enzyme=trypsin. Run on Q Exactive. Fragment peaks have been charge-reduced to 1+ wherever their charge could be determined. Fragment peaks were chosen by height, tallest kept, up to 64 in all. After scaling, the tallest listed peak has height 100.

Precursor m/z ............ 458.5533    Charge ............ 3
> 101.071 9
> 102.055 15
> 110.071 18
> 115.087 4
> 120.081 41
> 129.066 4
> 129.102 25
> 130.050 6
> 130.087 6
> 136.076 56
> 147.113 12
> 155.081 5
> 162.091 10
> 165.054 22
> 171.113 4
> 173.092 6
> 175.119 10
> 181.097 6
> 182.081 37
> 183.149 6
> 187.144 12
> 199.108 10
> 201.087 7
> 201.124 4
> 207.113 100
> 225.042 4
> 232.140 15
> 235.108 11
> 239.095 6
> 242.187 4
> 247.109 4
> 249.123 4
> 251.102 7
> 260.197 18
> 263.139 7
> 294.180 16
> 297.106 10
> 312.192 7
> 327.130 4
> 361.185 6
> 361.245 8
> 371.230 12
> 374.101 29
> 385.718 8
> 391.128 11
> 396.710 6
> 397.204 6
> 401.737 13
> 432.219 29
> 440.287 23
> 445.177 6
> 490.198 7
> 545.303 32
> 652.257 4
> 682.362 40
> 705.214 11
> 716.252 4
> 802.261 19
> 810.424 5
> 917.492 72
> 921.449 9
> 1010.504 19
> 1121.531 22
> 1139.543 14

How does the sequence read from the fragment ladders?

Converting the precursor at m/z 458.5533 (3+) to neutral mass gives 1372.638 Da.

The y ions, taken from the C-terminus, build up from water plus a proton (19.018):
y1 175.119: +156.101 = R
y2 232.140: +57.021 = G
y3 361.185: +129.045 = E
y4 432.219: +71.034 = A
y5 545.303: +113.084 = L/I
y6 682.362: +137.059 = H
y7 810.424: +128.062 = Q
y9 1010.504: +200.080 = perhaps A + E (order unknown)
y10 1139.543: +129.039 = E
Mass difference, last y ion to MH+: 234.10 = perhaps A + Y, or F + S, or H + P (order unknown)

Combined: {234.10}E{200.080}QHLAEGR. These steps give only the mass of each gap. Leu and Ile weigh the same, so both are written L.

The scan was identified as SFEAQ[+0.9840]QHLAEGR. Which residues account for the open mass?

234.10 Da is SF, whose residues add up to 234.100.
200.080 Da is AQ[+0.9840], whose residues add up to 200.080.
The peptide's calculated mass is 1372.637 Da.

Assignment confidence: strong
Annotation: [(175.119, "y1+ +R"), (232.140, "y2+ +G"), (361.185, "y3+ +E"), (181.097, "y3++"), (432.219, "y4+ +A"), (545.303, "y5+ +L"), (682.362, "y6+ +H"), (810.424, "y7+ +Q"), (1010.504, "y9+ +AQ[+0.9840]"), (1139.543, "y10+ +E"), (235.108, "b2+ +SF"), (396.710, "y7-H2O++"), (397.204, "y7-NH3++"), (921.449, "y8-H2O+"), (1121.531, "y10-H2O+"), (207.113, "a2+"), (173.092, "int(EA-CO)"), (201.087, "int(EA)"), (101.071, "imm. Q"), (102.055, "imm. E"), (110.071, "imm. H"), (120.081, "imm. F")]